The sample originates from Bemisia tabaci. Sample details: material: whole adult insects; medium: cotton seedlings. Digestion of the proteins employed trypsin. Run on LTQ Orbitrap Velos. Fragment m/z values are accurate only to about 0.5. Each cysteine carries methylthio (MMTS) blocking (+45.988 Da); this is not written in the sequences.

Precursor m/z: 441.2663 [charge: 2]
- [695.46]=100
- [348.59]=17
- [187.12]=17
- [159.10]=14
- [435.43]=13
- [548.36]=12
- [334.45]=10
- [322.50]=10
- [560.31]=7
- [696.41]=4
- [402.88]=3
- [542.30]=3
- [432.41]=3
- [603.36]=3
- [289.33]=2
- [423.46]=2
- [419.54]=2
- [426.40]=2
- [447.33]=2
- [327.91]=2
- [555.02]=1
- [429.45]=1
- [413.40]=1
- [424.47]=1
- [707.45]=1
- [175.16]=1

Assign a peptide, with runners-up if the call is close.
  SVFLLFR - 99%

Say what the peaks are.
y1 +R (175.16), y3 +LF (435.43), y4 +L (548.36), y5 +F (695.46), y5²⁺ (348.59), b2 +SV (187.12), b4 +FL (447.33), b5 +L (560.31), b6 +F (707.45), b5-H2O (542.30), a2 (159.10), precursor-H2O²⁺ (432.41), y5 iso1 (696.41)

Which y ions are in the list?
y1, y3, y4 and y5.

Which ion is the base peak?
Identity of m/z 695.46: y5 - the last 5 residues (FLLFR), charge 1+.

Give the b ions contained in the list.
b2, b4, b5 and b6.

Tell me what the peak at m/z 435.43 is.
m/z 435.43, ion y3, the last 3 residues (LFR), charge 1+.